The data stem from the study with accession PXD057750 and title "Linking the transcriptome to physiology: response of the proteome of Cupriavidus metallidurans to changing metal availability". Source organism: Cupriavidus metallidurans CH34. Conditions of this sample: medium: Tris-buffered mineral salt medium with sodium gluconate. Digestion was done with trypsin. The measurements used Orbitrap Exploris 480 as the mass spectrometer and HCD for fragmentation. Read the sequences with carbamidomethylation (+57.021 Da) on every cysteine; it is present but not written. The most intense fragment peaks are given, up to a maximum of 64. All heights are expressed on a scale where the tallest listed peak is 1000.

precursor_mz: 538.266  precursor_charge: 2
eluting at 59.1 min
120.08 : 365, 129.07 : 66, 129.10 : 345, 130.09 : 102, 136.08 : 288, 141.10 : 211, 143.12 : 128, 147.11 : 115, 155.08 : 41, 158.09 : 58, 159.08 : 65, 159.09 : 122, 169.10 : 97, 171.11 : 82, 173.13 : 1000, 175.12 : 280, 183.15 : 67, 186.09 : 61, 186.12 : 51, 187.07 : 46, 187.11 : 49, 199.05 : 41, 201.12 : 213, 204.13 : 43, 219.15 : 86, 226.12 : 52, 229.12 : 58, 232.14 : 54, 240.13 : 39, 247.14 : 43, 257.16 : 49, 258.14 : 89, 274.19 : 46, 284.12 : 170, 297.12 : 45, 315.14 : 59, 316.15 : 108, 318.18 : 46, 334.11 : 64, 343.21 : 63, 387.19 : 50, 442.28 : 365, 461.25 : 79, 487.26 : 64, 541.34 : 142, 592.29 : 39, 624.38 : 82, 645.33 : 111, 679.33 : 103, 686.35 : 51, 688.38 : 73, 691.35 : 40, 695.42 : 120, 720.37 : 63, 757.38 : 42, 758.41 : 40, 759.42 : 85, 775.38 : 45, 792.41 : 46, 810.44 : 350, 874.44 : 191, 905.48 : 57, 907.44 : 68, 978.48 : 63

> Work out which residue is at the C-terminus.
K = lysine.

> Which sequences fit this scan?
PADLSMWQK (prob. 99%)

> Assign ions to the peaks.
y1 147.11; y3 461.25; y4 592.29; y6 792.41; y7 907.44; y8 978.48; b2 169.10; b3 284.12; y1-H2O 129.10; y1-NH3 130.09; y2-H2O 257.16; y2-NH3 258.14; y6-NH3 775.38; a2 141.10; imm W 159.09

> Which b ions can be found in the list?
b2 and b3.

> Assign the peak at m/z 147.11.
m/z 147.11 is assigned as y1, that is, the last residue (K), charge 1+.

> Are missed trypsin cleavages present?
No site was missed.